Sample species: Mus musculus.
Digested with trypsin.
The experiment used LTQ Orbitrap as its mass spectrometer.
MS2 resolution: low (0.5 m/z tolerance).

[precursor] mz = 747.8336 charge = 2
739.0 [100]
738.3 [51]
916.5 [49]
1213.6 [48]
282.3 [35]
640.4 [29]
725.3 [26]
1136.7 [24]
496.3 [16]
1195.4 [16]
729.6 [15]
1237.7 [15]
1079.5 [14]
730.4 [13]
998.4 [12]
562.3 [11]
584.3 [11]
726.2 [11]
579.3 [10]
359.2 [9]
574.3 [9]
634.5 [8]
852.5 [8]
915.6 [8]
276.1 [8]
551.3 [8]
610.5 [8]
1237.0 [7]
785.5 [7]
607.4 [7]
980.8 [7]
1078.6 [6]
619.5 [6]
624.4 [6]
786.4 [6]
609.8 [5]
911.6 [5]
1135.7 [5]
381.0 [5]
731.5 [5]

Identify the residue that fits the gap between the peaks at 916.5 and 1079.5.
The gap comes to 163.0. The residue that fits is tyrosine (Y), residue mass 163.1.

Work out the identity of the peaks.
  282.3 y2
  640.4 y5
  916.5 y7
  1079.5 y8
  1136.7 y9
  1237.7 y10
  619.5 y10++
  359.2 b3
  579.3 b5
  1213.6 b10
  610.5 y10-H2O++
  562.3 b5-NH3
  551.3 a5
  739.0 parent-H2O++

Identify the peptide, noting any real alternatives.
  C[+57.0215]PTGYYLNEDTR[+6.0201] 0.99

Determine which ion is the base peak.
The signal at m/z 739.0 is annotated parent-H2O++: the whole peptide after loss of water.